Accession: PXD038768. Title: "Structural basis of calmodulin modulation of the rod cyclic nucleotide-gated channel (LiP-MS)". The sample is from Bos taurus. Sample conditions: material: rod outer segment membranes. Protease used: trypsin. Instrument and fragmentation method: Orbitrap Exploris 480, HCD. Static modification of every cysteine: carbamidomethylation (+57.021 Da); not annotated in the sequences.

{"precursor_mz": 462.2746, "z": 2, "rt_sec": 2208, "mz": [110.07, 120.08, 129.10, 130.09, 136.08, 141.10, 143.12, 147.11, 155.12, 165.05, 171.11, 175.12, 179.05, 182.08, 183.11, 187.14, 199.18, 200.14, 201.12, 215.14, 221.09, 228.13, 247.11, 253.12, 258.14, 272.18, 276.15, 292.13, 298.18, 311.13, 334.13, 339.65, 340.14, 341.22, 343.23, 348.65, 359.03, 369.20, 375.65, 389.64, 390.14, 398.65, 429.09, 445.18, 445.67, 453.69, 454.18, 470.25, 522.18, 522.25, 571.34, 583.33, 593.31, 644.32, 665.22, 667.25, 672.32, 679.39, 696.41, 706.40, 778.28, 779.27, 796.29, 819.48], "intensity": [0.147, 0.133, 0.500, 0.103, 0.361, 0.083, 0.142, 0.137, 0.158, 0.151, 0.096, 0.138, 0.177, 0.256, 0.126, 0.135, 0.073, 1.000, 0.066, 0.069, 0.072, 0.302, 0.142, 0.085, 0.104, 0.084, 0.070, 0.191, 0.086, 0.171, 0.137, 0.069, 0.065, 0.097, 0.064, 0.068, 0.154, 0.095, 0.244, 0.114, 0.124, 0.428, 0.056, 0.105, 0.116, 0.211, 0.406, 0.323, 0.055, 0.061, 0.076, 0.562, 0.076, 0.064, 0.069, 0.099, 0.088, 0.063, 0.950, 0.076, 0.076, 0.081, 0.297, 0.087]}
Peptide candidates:
* NILLTHGR 0.98
Molecular formula: C40H70N14O11 | Calculated monoisotopic mass: 922.5348 Da | Precursor mass error: -0.2 ppm | Explained intensity: 33% | Cleavages seen: 5 of 7 | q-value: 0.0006 | Neutral mass: 922.535 Da
Fragment assignments: 110.07 [immonium H], 175.12 [y1], 200.14 [a2], 228.13 [b2], 341.22 [b3], 369.20 [y3], 470.25 [y4], 583.33 [y5], 679.39 [y6-NH3], 696.41 [y6]